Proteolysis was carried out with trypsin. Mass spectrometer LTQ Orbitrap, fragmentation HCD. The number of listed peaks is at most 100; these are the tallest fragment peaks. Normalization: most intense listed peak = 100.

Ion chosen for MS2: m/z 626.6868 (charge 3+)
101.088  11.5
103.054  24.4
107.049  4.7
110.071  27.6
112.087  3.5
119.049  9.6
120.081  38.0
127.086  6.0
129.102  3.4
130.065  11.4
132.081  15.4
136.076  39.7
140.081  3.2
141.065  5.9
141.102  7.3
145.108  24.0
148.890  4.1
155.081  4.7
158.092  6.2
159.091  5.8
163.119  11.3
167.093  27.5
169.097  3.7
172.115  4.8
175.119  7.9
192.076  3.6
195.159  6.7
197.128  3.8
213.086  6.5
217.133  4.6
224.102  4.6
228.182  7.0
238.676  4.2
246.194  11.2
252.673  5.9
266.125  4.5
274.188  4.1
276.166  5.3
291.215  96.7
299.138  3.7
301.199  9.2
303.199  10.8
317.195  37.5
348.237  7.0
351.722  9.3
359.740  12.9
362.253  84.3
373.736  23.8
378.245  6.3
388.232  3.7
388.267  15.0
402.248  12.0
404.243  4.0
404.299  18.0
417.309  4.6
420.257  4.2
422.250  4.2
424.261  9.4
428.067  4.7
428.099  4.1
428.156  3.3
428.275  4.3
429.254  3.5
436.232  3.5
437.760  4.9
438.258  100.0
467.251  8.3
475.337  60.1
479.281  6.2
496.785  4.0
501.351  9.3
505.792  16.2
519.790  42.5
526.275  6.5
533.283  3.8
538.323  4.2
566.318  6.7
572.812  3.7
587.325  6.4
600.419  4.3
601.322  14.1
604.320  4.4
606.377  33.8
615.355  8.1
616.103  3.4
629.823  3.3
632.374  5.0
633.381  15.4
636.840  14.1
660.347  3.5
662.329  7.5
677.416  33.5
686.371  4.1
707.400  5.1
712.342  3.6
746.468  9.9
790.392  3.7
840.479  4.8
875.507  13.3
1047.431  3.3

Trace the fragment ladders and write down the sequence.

Precursor m/z 626.6868 at 3+ works out to 1877.039 Da neutral mass.

Beginning at water plus a proton (19.018), read the y ions from the C-terminus:
y1 291.215: +272.197 = K(+144.10)
y2 362.253: +71.038 = A
y3 475.337: +113.084 = L/I
y4 606.377: +131.040 = M
y5 677.416: +71.039 = A
y6 840.479: +163.063 = Y
Difference between MH+ and the last y ion: 1037.57 = an open gap

b ladder (N-terminus first), start = proton (1.007):
b1 417.309: +416.302 = K(+144.10) with the terminal +144.10
b3 633.381: +216.072 = a gap that could be D + T, or E + S
b4 746.468: +113.087 = L/I
b5 875.507: +129.039 = E

Between the cleavages of b 875.507 and y 840.479, by the precursor mass: 163.07 = Y

These steps get as far as [iTRAQ4plex]-K[iTRAQ4plex][216.072 Da]LEYYAMLAK[iTRAQ4plex], leaving the gaps open. L stands for leucine or isoleucine, which have the same mass.

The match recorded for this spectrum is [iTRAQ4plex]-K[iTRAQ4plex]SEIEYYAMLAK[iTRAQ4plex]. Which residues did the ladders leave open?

216.072: SE, 216.075 by calculation
Total: 1877.033 Da calculated, 1877.039 Da from the precursor.

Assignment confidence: very high, 99%
Peak identities:
m/z 136.076: imm(Y)
m/z 145.108: cleaved tag
m/z 252.673: b2++
m/z 274.188: y1-NH3+
m/z 291.215: y1+
m/z 317.195: b3++
m/z 362.253: y2+
m/z 373.736: b4++
m/z 417.309: b1+
m/z 429.254: b5-H2O++
m/z 438.258: b5++
m/z 475.337: y3+
m/z 519.790: b6++
m/z 601.322: b7++
m/z 606.377: y4+
m/z 633.381: b3+
m/z 636.840: b8++
m/z 677.416: y5+
m/z 746.468: b4+
m/z 840.479: y6+
m/z 875.507: b5+